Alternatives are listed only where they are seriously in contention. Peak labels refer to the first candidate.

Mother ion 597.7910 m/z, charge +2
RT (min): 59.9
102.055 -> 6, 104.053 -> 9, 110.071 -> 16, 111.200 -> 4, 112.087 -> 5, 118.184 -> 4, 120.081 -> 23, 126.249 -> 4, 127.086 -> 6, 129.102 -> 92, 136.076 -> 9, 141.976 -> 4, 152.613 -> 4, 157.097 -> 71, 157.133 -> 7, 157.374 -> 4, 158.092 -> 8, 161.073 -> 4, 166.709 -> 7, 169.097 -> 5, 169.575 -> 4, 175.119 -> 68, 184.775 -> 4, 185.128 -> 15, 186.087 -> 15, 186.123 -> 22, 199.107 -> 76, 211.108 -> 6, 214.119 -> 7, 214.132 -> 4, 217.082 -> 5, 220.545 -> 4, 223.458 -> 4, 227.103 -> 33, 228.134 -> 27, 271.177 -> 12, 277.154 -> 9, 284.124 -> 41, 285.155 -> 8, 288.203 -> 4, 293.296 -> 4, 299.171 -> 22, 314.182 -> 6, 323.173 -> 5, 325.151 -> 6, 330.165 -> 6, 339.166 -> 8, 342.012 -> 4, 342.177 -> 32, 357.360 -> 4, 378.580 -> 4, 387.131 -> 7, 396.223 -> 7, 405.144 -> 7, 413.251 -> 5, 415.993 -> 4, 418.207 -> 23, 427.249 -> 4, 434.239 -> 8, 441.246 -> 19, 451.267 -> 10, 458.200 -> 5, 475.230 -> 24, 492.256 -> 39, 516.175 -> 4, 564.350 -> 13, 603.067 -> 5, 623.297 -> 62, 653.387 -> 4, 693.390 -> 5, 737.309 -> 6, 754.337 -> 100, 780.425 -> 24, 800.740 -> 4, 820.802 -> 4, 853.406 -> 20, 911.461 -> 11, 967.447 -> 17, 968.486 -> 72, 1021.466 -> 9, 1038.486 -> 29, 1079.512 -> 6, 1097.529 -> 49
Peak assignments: 102.055 -> immonium E | 104.053 -> immonium M | 112.087 -> immonium R-NH3 | 136.076 -> immonium Y | 158.092 -> y1-NH3 | 175.119 -> y1 | 199.107 -> a2 | 227.103 -> b2 | 271.177 -> y2-NH3 | 284.124 -> b3 | 288.203 -> y2 | 330.165 -> SEI internal | 405.144 -> EGMS internal | 434.239 -> y3-NH3 | 451.267 -> y3 | 564.350 -> y4 | 693.390 -> y5 | 780.425 -> y6 | 911.461 -> y7 | 968.486 -> y8 | 1079.512 -> y9-H2O | 1097.529 -> y9
Assignment: PEGMSEIYLR
Chance of being right: 90%
Formula: C52H83N13O17S
Mass error: -6.4 ppm
Explained intensity: 35%
Cleavages seen: 9 of 9
From protein: Fermitin family homolog 3 (FERMT3, Q86UX7)
Location: 429-438
Species: Homo sapiens
Neutral mass: 1193.567 Da

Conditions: The material is from Homo sapiens. Recorded for this sample: clinical group: histologically normal; time: adult; material: platelets; extract: basic reversed-phase peptide fractionation; method: basic reversed-phase fractionation, LTQ Orbitrap Velos; fraction: 01. Fragmentation: HCD.